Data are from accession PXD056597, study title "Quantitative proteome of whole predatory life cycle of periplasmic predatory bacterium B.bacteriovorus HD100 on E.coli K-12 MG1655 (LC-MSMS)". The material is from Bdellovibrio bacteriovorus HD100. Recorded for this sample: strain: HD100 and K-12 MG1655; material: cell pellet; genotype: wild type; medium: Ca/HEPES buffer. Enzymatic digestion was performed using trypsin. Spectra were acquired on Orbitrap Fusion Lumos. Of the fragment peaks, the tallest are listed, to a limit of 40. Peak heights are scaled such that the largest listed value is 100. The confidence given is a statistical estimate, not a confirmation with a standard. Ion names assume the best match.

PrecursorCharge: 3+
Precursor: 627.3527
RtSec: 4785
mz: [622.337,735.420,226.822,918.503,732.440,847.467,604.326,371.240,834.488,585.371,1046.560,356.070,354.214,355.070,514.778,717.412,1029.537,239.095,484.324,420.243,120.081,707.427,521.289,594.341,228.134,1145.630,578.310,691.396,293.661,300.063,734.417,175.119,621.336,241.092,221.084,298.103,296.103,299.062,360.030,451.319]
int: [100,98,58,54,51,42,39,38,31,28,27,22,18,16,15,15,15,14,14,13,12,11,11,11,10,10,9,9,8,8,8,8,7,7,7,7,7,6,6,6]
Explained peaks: 622.337: b3 | 735.420: b4 | 918.503: y8 | 732.440: y6 | 847.467: y7 | 604.326: b3-18 | 371.240: y3 | 834.488: b5 | 585.371: y5 | 1046.560: y9 | 354.214: y3-17 | 514.778: y9-18^2 | 717.412: b4-18 | 1029.537: y9-17 | 484.324: y4 | 420.243: b1 | 120.081: F immonium | 707.427: a4 | 521.289: b2 | 594.341: a3 | 228.134: internal-VQ | 1145.630: y10 | 175.119: y1
Sequences that fit:
  [+304.2071]-DTTIVQADFTLPVR - 99%
Modifications: a TMTpro tag on the N-terminus; Formula: C78[13C]7H139N19[15N]2O26; Theoretical neutral mass: 1879.0376 Da; Precursor error: -0.7 ppm; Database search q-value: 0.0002; Source protein: HTTM domain-containing protein (Bd2874, Q6MJA7); Position in protein: 349-362; Taxon: Bdellovibrio bacteriovorus